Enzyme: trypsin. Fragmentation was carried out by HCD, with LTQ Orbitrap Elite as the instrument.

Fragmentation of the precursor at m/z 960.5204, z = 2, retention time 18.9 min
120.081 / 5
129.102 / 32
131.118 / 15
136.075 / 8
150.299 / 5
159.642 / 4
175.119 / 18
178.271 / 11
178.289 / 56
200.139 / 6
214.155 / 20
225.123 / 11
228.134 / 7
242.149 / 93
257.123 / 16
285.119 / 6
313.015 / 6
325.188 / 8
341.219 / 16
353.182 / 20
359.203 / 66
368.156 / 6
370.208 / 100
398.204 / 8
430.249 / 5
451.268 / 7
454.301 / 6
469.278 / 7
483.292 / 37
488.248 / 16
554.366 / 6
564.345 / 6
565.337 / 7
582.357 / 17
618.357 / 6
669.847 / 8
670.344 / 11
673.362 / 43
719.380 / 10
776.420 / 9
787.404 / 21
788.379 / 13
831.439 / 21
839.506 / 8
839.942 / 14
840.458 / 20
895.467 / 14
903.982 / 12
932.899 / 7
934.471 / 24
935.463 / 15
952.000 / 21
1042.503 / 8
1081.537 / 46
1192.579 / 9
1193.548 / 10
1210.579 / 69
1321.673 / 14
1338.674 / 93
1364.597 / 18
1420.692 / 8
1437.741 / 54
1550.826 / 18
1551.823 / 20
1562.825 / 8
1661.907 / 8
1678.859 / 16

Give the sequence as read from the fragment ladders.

Given a precursor m/z of 960.5204 and a charge of 2+, the neutral mass equals 1919.026 Da.

y ladder, read from the C-terminal end, beginning with water plus a proton (19.018):
y1 175.119: +156.101 = R
y3 359.203: +184.084 = a gap, perhaps P + S
y4 488.248: +129.045 = E
y6 673.362: +185.114 = a gap, perhaps G + K
y7 787.404: +114.042 = N
y8 934.471: +147.067 = F
y9 1081.537: +147.066 = F
y10 1210.579: +129.042 = E
y11 1338.674: +128.095 = K
y12 1437.741: +99.067 = V
y13 1550.826: +113.085 = L/I
Subtract the last y ion from the whole peptide (MH+): 369.21 = unidentified residues

b series, reading in from the N-terminus, initial value a proton (1.007):
b2 242.149: +241.142 = a gap, perhaps L/I + Q
b3 370.208: +128.059 = Q
b4 483.292: +113.084 = L/I
b5 582.357: +99.065 = V
b7 839.506: +257.149 = a gap, perhaps E + K, or R + T

So far the sequence reads [241.142 Da]QLVKEFFN[185.114 Da]E[184.084 Da]R, with masses in place of the unread parts. L = Leu or Ile.

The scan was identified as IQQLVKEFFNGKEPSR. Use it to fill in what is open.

- IQ: calculated 241.143, observed 241.142
- GK: calculated 185.116, observed 185.114
- PS: calculated 184.085, observed 184.084
The whole peptide comes to 1919.026 Da, against 1919.026 measured.

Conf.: 0.99
Peak annotations: b3 = 370.208 | y11 = 1338.674 | b2 = 242.149 | y10 = 1210.579 | y3 = 359.203 | y12 = 1437.741 | y9 = 1081.537 | y6 = 673.362 | b4 = 483.292 | y8 = 934.471 | y14-NH3++ = 831.439 | prec-NH3++ = 952.000 | y7 = 787.404 | y13 13C = 1551.823 | a2 = 214.155 | b3-NH3 = 353.182 | y1 = 175.119 | y13 = 1550.826 | b5 = 582.357 | internal-QLV = 341.219 | y4 = 488.248 | internal-QQ = 257.123 | y15-NH3++ = 895.467 | y14++ = 839.942 | y15++ = 903.982 | b2-NH3 = 225.123 | y11++ 13C = 670.344 | y10-NH3 = 1193.548 | y12++ = 719.380 | y10-H2O = 1192.579 | y11++ = 669.847 | b7 = 839.506 | internal-QQLV = 469.278 | b5-NH3 = 565.337 | b5-H2O = 564.345 | a5 = 554.366 | immonium F = 120.081